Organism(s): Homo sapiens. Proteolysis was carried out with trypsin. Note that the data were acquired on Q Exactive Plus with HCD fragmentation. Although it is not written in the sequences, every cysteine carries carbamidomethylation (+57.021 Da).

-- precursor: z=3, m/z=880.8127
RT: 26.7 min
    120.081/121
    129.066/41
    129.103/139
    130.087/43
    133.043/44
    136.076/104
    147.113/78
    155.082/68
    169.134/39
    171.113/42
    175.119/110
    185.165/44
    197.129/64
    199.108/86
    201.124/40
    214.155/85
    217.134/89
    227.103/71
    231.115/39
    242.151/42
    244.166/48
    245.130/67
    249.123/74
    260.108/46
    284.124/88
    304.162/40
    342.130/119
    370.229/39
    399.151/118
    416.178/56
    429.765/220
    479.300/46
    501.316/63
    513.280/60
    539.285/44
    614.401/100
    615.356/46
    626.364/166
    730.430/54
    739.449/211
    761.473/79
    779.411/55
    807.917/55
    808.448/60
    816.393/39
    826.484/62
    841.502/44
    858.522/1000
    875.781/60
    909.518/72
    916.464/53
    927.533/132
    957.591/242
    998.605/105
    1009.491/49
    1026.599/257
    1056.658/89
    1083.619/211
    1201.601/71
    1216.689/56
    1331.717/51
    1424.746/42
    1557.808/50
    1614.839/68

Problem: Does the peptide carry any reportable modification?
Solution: None.

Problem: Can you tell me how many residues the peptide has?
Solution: 24 residues in total.

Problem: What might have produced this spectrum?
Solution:
  GRAEVLISTVGPEDCVVPFLTRPK (near certain, 99%)

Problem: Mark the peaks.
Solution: 858.522 (y7), 1026.599 (b10), 957.591 (y8), 429.765 (y7(2+)), 1083.619 (b11), 739.449 (b7), 626.364 (b6), 129.103 (y1-H2O), 927.533 (b9), 120.081 (imm(F)), 342.130 (int PED), 399.151 (int GPED), 998.605 (a10), 614.401 (y5), 1056.658 (y9), 217.134 (int PF-CO), 284.124 (int GPE), 199.108 (int PE-CO), 761.473 (y6), 147.113 (y1), 909.518 (b9-H2O), 227.103 (int PE), 1614.839 (y14), 155.082 (int GP), 245.130 (int PF), 197.129 (int VP), 501.316 (y4), 826.484 (b8), 513.280 (b5), 1216.689 (y10), 779.411 (y13(2+)), 807.917 (y14(2+)), 1331.717 (y11), 1557.808 (y13), 244.166 (y2), 479.300 (y8(2+)), 260.108 (int CV), 841.502 (y7-NH3), 133.043 (imm(C(cam))), 130.087 (y1-NH3), 1424.746 (b14), 201.124 (int IS), 169.134 (int VP-CO), 370.229 (b7(2+))

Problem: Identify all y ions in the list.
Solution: y1, y2, y4, y5, y6, y7, y8, y9, y10, y11, y13 and y14.